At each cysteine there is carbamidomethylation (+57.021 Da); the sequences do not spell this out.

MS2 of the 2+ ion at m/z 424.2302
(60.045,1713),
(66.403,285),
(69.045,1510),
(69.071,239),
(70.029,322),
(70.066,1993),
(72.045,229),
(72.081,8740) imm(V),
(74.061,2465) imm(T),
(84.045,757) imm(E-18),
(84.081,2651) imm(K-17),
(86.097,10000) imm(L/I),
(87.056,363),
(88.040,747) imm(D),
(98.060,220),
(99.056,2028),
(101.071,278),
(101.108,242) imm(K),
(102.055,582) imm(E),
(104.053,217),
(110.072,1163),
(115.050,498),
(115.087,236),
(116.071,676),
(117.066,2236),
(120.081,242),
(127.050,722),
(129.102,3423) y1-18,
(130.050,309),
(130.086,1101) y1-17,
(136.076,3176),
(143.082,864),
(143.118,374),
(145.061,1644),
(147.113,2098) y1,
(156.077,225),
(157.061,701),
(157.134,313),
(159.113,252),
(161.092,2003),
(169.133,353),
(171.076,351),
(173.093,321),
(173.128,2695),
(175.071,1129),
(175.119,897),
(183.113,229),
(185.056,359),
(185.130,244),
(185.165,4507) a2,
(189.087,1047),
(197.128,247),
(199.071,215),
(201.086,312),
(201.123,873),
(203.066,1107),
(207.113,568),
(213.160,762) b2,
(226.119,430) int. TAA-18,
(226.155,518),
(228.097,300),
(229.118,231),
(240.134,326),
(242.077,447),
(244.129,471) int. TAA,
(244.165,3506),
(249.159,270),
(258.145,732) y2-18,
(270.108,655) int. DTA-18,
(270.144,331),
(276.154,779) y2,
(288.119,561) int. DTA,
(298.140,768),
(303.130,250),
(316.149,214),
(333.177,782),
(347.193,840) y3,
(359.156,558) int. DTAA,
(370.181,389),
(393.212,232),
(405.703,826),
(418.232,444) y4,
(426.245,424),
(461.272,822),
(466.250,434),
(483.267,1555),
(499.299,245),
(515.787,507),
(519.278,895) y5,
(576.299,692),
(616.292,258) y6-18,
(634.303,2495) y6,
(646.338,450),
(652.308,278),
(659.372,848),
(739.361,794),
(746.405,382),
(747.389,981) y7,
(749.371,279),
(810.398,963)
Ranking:
- VLDTAAEK at M+1 [90%]
Modifications: none
Cleavages seen: 7 of 7
Measured neutral mass: 846.446 Da (M+1 peak)

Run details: The sample comes from Mus musculus. Whole brain lysed in RIPA, reduced, alkylated, chloroform/methanol precipitated, LysC/trypsin digested, C18 desalted; nanoLC (nanoACQUITY C18, 180 min gradient) on Q Exactive Plus, data-dependent top-20 HCD, label-free quantification. Experimental condition: material: whole brain; genotype: wild type (Grb2 fl/fl control). The proteins had been digested by trypsin. Run on Q Exactive Plus, fragmented with HCD.